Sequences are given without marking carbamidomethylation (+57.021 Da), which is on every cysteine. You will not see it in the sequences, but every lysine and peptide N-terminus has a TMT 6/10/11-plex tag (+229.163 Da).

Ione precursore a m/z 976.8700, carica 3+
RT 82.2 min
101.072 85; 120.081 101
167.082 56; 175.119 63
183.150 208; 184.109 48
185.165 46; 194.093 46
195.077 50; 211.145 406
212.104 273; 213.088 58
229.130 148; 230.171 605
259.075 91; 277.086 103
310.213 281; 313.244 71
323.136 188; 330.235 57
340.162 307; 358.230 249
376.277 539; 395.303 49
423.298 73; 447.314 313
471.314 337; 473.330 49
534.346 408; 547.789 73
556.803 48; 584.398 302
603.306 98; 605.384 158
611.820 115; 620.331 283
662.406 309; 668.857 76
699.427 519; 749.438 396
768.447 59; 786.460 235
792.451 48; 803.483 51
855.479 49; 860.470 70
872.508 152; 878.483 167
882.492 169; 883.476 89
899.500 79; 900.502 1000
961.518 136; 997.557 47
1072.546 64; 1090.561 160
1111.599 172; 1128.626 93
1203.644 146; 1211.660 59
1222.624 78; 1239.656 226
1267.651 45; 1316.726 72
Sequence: QLIDSNPNQPLVILEM(+15.99)ESGASAK
How sure: firm
Molecular formula: C121[13C]8H216N30[15N]2O42S
Error: +6.9 ppm
Intensity explained: 82%
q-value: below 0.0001
From protein: Alanine--tRNA ligase, cytoplasmic (Aars1, Q8BGQ7)
Observed mass: 2927.588 Da
Order not fixed by the main ion series: P10-I13, L14-M16
Peak annotations:
Imm-Q: 101.072
internal-PL-CO: 183.150
internal-NP-CO: 184.109
internal-PL: 211.145
internal-NP: 212.104
tag ion: 230.171
internal-EM(+15.99)-H2O: 259.075
internal-EM(+15.99): 277.086
internal-PLV: 310.213
a1: 330.235
internal-PNQ: 340.162
b1: 358.230
y1: 376.277
internal-PLVI: 423.298
y2: 447.314
b2: 471.314
y3: 534.346
b3: 584.398
y4: 605.384
y5: 662.406
b4: 699.427
y6: 749.438
b5-H2O: 768.447
b5: 786.460
y7-H2O: 860.470
a6: 872.508
y7: 878.483
b6-H2O: 882.492
b6-NH3: 883.476
b6: 900.502
y8-CH4SO: 961.518
b7: 997.557
y9-CH4SO: 1090.561
b8: 1111.599
y10-CH4SO: 1203.644
a9: 1211.660
b9-NH3: 1222.624
b9: 1239.656
y10: 1267.651
y11-CH4SO: 1316.726

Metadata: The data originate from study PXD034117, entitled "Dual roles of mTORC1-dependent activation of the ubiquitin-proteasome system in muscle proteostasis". Organism(s): Mus musculus. Sample details: material: skeletal muscle. The digestion used trypsin. The instrument used was Q Exactive HF.